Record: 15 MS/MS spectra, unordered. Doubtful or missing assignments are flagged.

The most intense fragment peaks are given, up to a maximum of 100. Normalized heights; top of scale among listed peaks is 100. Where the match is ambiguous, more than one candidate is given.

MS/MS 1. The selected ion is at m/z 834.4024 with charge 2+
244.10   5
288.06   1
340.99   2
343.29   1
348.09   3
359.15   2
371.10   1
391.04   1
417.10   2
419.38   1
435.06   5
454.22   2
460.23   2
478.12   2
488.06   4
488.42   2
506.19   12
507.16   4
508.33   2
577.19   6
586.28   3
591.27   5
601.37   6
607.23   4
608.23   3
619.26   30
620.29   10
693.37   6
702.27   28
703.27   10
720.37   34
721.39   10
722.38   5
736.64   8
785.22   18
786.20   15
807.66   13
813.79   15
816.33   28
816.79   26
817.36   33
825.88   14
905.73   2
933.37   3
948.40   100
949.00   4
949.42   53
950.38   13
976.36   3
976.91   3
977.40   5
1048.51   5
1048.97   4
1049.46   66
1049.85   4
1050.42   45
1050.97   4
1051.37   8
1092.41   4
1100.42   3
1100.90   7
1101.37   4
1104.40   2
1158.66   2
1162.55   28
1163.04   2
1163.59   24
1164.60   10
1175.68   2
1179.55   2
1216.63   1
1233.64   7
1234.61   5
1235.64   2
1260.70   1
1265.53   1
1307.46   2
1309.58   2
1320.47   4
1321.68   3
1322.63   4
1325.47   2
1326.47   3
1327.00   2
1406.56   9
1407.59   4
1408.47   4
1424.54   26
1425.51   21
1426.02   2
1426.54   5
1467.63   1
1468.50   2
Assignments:
244.10,y2 +PK
343.29,y3 +V
607.23,y5 +TY
948.40,y8 +PDE
1049.46,y9 +T
1162.55,y10 +L
1233.64,y11 +A
348.09,b3 +PCF
435.06,b4 +S
619.26,b6 +AL
720.37,b7 +T
817.36,b8 +P
1325.47,b12
1424.54,b13 +V
417.10,b4-H2O
488.06,b5-H2O
601.37,b6-H2O
702.27,b7-H2O
1406.56,b13-H2O
478.12,a5
591.27,a6
506.19,b5 or y4
620.29,b6 isotope
703.27,b7-H2O isotope
721.39,b7 isotope
1234.61,y11 isotope
1407.59,b13-H2O isotope
1425.51,b13 isotope
Interpretation: PCFSALTPDETYVPK [probable]
Protein match: Albumin (ALB, P02769) | Organism: Bos taurus

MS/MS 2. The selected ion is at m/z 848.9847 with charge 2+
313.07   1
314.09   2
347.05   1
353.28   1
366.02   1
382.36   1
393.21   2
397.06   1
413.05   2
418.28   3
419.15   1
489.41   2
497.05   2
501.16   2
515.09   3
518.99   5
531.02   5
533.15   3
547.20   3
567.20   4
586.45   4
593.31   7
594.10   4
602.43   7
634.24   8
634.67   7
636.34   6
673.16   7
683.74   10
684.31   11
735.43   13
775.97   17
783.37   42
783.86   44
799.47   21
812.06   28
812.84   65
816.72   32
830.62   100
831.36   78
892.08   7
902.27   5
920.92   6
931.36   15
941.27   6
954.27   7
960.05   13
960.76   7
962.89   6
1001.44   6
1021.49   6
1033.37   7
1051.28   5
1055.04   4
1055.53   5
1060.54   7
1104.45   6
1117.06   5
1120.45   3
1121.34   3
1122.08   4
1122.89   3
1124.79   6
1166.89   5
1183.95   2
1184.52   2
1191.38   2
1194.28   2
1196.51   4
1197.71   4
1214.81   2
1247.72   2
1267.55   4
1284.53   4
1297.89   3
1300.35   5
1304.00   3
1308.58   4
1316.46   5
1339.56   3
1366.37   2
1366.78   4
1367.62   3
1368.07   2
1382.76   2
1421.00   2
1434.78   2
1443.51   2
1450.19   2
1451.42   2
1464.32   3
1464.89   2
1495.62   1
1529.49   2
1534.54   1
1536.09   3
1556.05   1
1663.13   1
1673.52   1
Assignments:
501.16,y5
1033.37,y11
1104.45,y12 +A
593.31,b6
735.43,b8 +AA
1196.51,b13
1267.55,b14 +A
1366.78,b15 +V
314.09,y3-NH3
636.34,a7
1197.71,b13 isotope
1367.62,b15 isotope
Interpretation: LPAVLVAAGAFDAAVQAL [uncertain]

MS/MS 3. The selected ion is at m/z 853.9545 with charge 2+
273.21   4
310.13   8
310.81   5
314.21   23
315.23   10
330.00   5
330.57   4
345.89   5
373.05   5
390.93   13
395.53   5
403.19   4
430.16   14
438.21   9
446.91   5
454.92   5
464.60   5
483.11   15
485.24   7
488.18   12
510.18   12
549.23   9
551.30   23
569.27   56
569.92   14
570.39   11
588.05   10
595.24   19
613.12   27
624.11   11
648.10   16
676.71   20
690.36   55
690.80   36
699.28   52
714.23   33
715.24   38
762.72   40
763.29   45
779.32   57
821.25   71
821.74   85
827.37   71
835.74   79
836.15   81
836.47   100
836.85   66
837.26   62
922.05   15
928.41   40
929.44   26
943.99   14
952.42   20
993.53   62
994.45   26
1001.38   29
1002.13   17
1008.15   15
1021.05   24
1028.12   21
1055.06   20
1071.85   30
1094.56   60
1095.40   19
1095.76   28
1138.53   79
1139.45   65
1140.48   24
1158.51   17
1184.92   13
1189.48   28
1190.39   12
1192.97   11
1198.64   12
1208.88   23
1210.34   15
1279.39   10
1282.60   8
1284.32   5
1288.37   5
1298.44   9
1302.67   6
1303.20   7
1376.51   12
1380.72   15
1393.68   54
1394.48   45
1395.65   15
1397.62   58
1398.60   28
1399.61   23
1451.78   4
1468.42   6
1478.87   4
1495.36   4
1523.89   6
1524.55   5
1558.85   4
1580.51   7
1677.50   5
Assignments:
310.13,y3 +SGF
510.18,y5 +TV
613.12,y6 +C
714.23,y7 +T
827.37,y8 +L
928.41,y9 +T
1393.68,y14
314.21,b3 +LVT
779.32,b8
993.53,b10 +TL
1094.56,b11 +T
1397.62,b14 +CTV
595.24,y6-H2O
1523.89,b16-H2O
929.44,y9 isotope
994.45,b10 isotope
1095.40,b11 isotope
1394.48,y14 isotope
1398.60,b14 isotope
Interpretation: LVTPTPGLTLTCTVSGF [favoured] or LVTPTGPLTLTCTVSGF [outside chance]
The peaks leave doubt about the order of one residue pair.

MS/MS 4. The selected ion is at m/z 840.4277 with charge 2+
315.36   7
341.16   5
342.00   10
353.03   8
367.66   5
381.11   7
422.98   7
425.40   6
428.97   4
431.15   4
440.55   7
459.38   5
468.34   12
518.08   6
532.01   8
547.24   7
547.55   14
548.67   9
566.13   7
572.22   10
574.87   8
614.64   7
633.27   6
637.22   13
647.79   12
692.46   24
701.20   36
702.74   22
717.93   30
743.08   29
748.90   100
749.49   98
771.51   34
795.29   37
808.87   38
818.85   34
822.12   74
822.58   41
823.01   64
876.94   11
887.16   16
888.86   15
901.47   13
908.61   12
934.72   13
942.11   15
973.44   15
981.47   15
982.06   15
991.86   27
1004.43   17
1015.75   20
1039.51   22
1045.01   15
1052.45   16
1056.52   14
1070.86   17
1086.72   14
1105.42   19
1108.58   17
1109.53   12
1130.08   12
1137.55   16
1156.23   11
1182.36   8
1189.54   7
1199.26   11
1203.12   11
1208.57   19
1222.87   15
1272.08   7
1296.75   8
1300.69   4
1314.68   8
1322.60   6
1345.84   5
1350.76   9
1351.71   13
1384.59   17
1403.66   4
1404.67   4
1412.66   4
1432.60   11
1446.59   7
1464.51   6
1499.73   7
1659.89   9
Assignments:
1108.58,y10
1322.60,y12 +TL
459.38,b5
572.22,b6 +L
701.20,b7 +E
973.44,b10 +GSQ
1086.72,b11 +L
1314.68,b13 +LD
341.16,b4-NH3
1296.75,b13-H2O
1384.59,b14-NH3
431.15,a5
1109.53,y10 isotope
Interpretation: TGQATLEGSQLLDSLF [uncertain]

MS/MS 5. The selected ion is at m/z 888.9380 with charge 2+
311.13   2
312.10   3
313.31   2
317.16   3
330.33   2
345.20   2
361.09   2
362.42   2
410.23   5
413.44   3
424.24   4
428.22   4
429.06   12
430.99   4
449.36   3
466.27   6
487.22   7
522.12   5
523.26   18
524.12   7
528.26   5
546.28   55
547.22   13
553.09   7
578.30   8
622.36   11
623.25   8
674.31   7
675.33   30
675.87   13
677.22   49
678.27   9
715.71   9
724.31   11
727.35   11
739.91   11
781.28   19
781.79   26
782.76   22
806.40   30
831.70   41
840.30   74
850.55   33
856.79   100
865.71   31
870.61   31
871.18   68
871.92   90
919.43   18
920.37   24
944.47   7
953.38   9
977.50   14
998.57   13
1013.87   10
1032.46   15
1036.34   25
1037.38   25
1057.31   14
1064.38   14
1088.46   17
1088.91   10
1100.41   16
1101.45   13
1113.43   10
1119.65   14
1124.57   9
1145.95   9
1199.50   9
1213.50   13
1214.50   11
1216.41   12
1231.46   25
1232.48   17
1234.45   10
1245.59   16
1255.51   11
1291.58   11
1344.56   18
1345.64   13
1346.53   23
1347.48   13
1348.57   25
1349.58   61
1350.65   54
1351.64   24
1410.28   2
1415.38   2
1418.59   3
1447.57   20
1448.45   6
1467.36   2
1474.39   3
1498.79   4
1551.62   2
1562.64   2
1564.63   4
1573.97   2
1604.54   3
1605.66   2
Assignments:
449.36,y5
546.28,y6 +P
677.22,y7 +M
806.40,y8 +E
919.43,y9 +L
1032.46,y10 +I
1119.65,y11 +S
1234.45,y12 +N(deam)
1291.58,y13 +G
1348.57,y14 +G
1447.57,y15 +V
724.31,y15++
1562.64,y16 +D
781.79,y16++
330.33,b3 +TLD
429.06,b4 +V
1100.41,b11
1231.46,b12 +M
345.20,y4-NH3
528.26,y6-H2O
312.10,b3-H2O
727.35,b8-H2O
840.30,b9-H2O
953.38,b10-H2O
1213.50,b12-H2O
547.22,y6 isotope
678.27,y7 isotope
1101.45,b11 isotope
1232.48,b12 isotope
1448.45,y15 isotope
Interpretation: TLDVGGN(deam)SILEMPSGTGK [secure]
Calculated mass: 1775.8611 Da | Precursor error: +0.2 ppm | Protein match: General transcription and DNA repair factor IIH helicase subunit XPD/RAD3 (RAD3, P06839) | Organism: Saccharomyces cerevisiae

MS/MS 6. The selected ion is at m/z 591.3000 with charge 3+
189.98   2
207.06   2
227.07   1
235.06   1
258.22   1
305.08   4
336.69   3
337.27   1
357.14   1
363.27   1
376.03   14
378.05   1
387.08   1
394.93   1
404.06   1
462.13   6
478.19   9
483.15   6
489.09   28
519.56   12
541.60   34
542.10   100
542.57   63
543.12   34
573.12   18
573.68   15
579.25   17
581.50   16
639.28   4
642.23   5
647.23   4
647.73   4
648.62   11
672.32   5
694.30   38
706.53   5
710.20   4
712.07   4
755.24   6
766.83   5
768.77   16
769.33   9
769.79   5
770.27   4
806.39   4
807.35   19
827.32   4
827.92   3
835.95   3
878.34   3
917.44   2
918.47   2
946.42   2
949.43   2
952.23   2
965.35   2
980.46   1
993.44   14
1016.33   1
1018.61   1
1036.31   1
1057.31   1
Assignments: no assignments
Interpretation: no peptide assigned

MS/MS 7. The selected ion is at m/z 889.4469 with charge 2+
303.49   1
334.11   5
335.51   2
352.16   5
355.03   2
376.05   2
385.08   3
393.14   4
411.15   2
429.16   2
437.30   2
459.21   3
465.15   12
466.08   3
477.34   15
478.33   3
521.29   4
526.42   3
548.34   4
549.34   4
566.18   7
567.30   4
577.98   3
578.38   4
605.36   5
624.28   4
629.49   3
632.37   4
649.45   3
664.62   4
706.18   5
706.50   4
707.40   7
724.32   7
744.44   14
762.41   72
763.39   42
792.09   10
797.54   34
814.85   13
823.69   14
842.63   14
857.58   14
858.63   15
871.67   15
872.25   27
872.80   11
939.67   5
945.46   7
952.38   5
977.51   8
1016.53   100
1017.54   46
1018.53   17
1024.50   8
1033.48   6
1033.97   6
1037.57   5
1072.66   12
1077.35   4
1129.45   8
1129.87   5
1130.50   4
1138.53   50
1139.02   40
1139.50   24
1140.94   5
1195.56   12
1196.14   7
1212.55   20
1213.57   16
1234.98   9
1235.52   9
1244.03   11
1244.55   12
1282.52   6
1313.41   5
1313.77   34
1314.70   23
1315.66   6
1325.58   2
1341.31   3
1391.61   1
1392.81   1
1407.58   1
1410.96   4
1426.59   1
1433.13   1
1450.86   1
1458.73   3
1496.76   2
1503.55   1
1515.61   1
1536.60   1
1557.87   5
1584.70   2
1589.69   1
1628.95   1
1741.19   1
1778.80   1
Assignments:
649.45,y6
706.18,y7 +G
1016.53,y11
1212.55,y13 +PV
1313.77,y14 +T
352.16,b3 +TSY
465.15,b4 +I
566.18,b5 +T
762.41,b7 +PV
1072.66,b11
1129.45,b12 +G
1458.73,b15 +PMT
1557.87,b16 +V
1628.95,b17 +A
334.11,b3-H2O
548.34,b5-H2O
744.44,b7-H2O
437.30,a4
945.46,a10
466.08,b4 isotope
763.39,b7 isotope
1017.54,y11 isotope
1213.57,y13 isotope
1314.70,y14 isotope
Interpretation: TSYITPVPGGVGPMTVAM [probable]
Calculated mass: 1776.8790 Da | Precursor error: +0.1 ppm | Protein match: C-1-tetrahydrofolate synthase, mitochondrial (MIS1, P09440) | Organism: Saccharomyces cerevisiae | Cleavage: one end was not made by the enzyme

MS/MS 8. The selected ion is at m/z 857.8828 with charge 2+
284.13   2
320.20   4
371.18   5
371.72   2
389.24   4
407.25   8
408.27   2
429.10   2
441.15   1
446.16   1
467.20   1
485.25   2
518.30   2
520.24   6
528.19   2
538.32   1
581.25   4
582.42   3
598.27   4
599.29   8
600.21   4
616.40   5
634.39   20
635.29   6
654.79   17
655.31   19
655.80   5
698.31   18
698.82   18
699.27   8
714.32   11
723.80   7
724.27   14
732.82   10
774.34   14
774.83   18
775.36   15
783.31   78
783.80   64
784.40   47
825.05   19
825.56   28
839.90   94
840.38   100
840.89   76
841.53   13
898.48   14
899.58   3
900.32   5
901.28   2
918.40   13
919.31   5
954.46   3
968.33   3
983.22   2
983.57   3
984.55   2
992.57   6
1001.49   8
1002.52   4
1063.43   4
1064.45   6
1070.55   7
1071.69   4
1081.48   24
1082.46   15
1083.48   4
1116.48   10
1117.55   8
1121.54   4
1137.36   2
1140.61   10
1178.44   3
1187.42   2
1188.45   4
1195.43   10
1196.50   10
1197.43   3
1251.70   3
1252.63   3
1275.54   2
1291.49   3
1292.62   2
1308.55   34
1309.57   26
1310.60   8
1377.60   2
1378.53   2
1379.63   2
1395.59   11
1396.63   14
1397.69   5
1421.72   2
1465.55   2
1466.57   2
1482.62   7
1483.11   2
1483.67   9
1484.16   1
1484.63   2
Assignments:
320.20,y3 +STL
407.25,y4 +S
520.24,y5 +L
634.39,y6 +N
898.48,y8 +TY
1001.49,y9 +C
1116.48,y10 +D
528.19,b5
599.29,b6 +A
714.32,b7 +D
918.40,b9 +CT
1081.48,b10 +Y
1195.43,b11 +N
1308.55,b12 +L
1395.59,b13 +S
1482.62,b14 +S
389.24,y4-H2O
616.40,y6-H2O
983.57,y9-H2O
581.25,b6-H2O
900.32,b9-H2O
1063.43,b10-H2O
1064.45,b10-NH3
1178.44,b11-NH3
1291.49,b12-NH3
1377.60,b13-H2O
408.27,y4 isotope
600.21,b6 isotope
635.29,y6 isotope
899.58,y8 isotope
919.31,b9 isotope
1002.52,y9 isotope
1082.46,b10 isotope
1117.55,y10 isotope
1292.62,b12-NH3 isotope
1309.57,b12 isotope
Interpretation: TPQNSADCTYNLSSTL [probable]

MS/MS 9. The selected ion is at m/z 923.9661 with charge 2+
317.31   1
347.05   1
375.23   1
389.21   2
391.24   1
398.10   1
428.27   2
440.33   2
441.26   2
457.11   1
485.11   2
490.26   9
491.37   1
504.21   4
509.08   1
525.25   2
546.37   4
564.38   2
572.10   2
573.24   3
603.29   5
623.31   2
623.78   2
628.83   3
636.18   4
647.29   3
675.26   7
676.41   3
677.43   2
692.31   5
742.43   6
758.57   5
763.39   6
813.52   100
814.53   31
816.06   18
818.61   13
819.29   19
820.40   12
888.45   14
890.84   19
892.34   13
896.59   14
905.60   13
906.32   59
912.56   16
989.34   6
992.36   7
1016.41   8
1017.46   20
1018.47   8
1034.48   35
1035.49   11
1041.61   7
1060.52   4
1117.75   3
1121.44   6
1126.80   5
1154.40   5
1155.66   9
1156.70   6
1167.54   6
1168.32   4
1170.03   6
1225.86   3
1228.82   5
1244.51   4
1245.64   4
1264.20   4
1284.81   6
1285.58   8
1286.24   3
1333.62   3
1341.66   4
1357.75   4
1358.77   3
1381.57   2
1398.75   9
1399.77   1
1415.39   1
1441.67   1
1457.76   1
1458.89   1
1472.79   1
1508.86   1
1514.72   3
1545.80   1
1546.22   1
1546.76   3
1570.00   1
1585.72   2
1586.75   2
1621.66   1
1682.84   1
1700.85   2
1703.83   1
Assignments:
375.23,y3 +LDK
490.26,y4 +D
603.29,y5 +L
813.52,y7 +PL
912.56,y8 +V
1041.61,y9 +E
1155.66,y10 +N
1284.81,y11 +E
1398.75,y12 +N
888.45,y15++ +MVF
692.31,b6
1034.48,b9 +NEV
1244.51,b11 +PL
1357.75,b12 +L
1700.85,b15 +DLD
546.37,b5-NH3
675.26,b6-NH3
1016.41,b9-H2O
1017.46,b9-NH3
1682.84,b15-H2O
491.37,y4 isotope
676.41,b6-NH3 isotope
814.53,y7 isotope
1018.47,b9-NH3 isotope
1035.49,b9 isotope
1156.70,y10 isotope
1358.77,b12 isotope
1399.77,y12 isotope
Interpretation: AMVFNENEVPLLDLDK [secure]
Calculated mass: 1845.9183 Da | Precursor error: -0.3 ppm | Protein match: General transcription and DNA repair factor IIH subunit TFB2 (TFB2, Q02939) | Organism: Saccharomyces cerevisiae | Cleavage: one end was not made by the enzyme

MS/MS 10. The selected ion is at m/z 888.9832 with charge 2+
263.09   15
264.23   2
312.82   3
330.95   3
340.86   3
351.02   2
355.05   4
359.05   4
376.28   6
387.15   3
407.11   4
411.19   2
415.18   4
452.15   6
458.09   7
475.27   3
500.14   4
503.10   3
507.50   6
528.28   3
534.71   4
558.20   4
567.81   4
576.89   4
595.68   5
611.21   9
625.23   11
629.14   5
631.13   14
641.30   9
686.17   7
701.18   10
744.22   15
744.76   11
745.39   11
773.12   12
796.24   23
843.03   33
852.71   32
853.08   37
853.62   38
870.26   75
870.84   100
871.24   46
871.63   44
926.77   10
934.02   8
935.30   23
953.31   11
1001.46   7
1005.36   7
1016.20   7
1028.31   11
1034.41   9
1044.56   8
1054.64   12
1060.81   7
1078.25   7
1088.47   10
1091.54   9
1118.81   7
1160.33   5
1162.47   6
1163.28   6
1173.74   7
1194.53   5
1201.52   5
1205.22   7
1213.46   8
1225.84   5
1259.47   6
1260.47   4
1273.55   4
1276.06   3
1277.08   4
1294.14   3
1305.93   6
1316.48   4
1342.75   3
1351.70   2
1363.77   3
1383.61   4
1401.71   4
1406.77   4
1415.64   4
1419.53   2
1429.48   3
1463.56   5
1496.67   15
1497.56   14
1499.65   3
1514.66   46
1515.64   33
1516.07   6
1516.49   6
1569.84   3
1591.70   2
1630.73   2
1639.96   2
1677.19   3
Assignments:
263.09,y2 +PF
376.28,y3 +L
1034.41,y9
1091.54,y10 +G
1406.77,y13 +MLA
1088.47,b11
1201.52,b12 +L
1401.71,b14 +LS
1514.66,b15 +L
1383.61,b14-H2O
1496.67,b15-H2O
1497.56,b15-H2O isotope
1515.64,b15 isotope
Interpretation: LGAEMLAGFPTLLSLPF [uncertain]

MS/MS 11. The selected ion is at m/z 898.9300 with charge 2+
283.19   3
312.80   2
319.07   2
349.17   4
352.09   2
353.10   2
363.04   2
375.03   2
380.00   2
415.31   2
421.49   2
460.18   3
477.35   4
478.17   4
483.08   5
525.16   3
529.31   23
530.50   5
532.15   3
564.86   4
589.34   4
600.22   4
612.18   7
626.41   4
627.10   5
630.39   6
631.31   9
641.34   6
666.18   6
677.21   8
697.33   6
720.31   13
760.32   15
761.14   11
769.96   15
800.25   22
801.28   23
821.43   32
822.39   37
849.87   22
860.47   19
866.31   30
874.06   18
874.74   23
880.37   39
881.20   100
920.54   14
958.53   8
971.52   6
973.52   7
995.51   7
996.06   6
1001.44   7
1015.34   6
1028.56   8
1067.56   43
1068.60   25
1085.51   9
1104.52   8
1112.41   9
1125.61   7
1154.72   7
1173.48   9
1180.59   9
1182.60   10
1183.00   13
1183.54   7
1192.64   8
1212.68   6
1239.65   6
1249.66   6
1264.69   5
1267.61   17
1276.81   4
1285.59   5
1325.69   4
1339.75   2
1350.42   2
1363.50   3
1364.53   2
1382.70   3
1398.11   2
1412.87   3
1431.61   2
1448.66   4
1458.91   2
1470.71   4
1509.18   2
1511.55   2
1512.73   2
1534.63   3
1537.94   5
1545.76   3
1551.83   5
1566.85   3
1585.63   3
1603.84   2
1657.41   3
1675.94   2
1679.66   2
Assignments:
349.17,y3 +SSR
478.17,y4 +E
821.43,y7 +DLD
920.54,y8 +V
1067.56,y9 +F
1180.59,y10 +I
1267.61,y11 +S
415.31,b3 +VWE
529.31,b4 +N
1534.63,b13
460.18,y4-H2O
1249.66,y11-H2O
958.53,b8-NH3
1603.84,b14-H2O
530.50,b4 isotope
1068.60,y9 isotope
Interpretation: VWENSIFVDLDESSR with an M+1 precursor [uncertain] or VWEN(deam)SIFVDLDESSR [outside chance]
The extra dalton could be deamidation or an isotope peak.
Protein match: Putative ATP-dependent RNA helicase YLR419W (YLR419W, Q06698) | Organism: Saccharomyces cerevisiae

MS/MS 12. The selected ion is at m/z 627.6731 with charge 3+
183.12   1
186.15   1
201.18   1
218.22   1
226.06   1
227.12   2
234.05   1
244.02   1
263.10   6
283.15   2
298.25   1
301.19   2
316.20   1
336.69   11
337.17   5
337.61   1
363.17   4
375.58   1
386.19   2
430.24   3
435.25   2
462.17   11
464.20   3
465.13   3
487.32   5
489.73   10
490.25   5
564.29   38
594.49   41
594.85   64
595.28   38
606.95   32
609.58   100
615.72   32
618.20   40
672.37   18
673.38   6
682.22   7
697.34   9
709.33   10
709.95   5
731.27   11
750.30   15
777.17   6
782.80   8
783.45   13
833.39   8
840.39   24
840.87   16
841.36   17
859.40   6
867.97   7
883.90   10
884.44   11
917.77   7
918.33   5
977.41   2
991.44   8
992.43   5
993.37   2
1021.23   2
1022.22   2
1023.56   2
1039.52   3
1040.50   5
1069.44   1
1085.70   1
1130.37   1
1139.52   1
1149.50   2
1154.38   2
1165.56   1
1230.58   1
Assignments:
487.32,y4
731.27,y6 +ED
859.40,y7 +K
430.24,y7++
709.33,y12++
782.80,y13++ +F
840.39,y14++ +D
884.44,y15++ +S
833.39,b7
1149.50,b10 +TSK
697.34,b12++ +ED
435.25,a4
Interpretation: LSDFKIETSKEDLINK with an M+1 precursor [probable]
Calculated mass: 1878.9939 Da | Protein match: Pumilio homology domain family member 4 (PUF4, P25339) | Organism: Saccharomyces cerevisiae

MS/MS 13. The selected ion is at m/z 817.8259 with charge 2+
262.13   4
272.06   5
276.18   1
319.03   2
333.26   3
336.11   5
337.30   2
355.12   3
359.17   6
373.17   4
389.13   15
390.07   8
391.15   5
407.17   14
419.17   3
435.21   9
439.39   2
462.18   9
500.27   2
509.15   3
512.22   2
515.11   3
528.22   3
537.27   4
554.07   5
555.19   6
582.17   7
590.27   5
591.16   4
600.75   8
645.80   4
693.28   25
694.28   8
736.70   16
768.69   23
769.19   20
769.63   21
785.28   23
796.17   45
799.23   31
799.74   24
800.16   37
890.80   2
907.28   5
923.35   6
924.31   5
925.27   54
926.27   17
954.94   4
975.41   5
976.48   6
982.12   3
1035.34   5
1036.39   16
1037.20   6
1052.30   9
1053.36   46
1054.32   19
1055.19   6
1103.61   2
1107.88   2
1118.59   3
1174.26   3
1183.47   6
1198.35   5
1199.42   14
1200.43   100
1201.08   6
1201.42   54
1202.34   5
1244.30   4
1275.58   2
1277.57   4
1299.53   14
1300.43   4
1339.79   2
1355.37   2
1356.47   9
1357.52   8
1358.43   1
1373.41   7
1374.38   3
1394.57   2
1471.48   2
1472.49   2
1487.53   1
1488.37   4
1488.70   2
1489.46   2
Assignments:
391.15,y3 +EDK
462.18,y4 +A
590.27,y5 +Q
796.17,y7 +CC
925.27,y8 +E
1053.36,y9 +Q
1200.43,y10 +F
600.75,y10++
1299.53,y11 +V
1356.47,y12 +G
736.70,y13++ +N[+0.9840]
336.11,b3 +YN[+0.9840]G
435.21,b4 +V
582.17,b5 +F
1244.30,b11
1373.41,b12 +E
1488.37,b13 +D
373.17,y3-H2O
907.28,y8-H2O
1035.34,y9-H2O
1036.39,y9-NH3
1183.47,y10-NH3
319.03,b3-NH3
1355.37,b12-H2O
407.17,a4
693.28,y6 or b6-NH3
926.27,y8 isotope
1037.20,y9-NH3 isotope
1054.32,y9 isotope
1300.43,y11 isotope
1357.52,y12 isotope
1374.38,b12 isotope
Interpretation: YN[+0.9840]GVFQECCQAEDK [favoured]

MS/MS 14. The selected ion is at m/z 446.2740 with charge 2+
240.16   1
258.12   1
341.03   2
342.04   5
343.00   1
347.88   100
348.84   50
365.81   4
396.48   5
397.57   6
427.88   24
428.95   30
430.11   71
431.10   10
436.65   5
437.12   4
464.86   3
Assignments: no assignments
Interpretation: unidentified

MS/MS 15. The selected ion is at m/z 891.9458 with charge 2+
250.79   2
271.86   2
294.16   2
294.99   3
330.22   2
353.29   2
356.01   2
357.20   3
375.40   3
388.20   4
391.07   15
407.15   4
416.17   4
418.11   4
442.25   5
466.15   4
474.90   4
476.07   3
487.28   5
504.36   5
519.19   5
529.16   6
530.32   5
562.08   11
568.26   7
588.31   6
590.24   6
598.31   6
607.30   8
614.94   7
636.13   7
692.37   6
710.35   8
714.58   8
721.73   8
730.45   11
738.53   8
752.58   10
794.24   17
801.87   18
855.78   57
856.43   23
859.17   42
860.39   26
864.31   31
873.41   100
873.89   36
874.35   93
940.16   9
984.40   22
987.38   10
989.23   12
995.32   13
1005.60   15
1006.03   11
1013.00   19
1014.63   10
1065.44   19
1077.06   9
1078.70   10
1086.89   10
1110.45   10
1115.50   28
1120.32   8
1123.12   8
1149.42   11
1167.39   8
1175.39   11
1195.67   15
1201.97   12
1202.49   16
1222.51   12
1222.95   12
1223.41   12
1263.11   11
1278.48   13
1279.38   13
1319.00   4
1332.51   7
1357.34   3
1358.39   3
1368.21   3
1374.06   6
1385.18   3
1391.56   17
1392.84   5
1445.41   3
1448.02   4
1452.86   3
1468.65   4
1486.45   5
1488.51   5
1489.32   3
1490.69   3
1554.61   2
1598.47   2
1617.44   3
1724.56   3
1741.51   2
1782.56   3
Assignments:
294.16,y2 +FK
407.15,y3 +L
607.30,y5 +SL
1115.50,y9
1278.48,y10 +Y
1391.56,y11 +L
391.07,b3 +NFE
1175.39,b9
1488.51,b12 +SLL
590.24,y5-NH3
487.28,b4-NH3
1358.39,b11-NH3
1279.38,y10 isotope
1489.32,b12 isotope
Interpretation: NFELYETFMSLLFK with an M+1 precursor [uncertain]

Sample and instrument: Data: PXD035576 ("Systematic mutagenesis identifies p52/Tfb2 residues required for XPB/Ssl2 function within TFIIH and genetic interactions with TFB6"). The sample under study is from Saccharomyces cerevisiae. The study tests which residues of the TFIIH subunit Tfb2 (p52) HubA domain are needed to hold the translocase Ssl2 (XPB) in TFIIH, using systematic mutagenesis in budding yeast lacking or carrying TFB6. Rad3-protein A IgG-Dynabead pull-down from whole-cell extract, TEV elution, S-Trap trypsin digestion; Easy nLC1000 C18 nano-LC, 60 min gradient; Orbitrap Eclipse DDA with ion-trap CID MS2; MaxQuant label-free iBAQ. Protease used: trypsin. Source instrument: Orbitrap Eclipse. The fragment scans are low resolution (about ±0.5 m/z).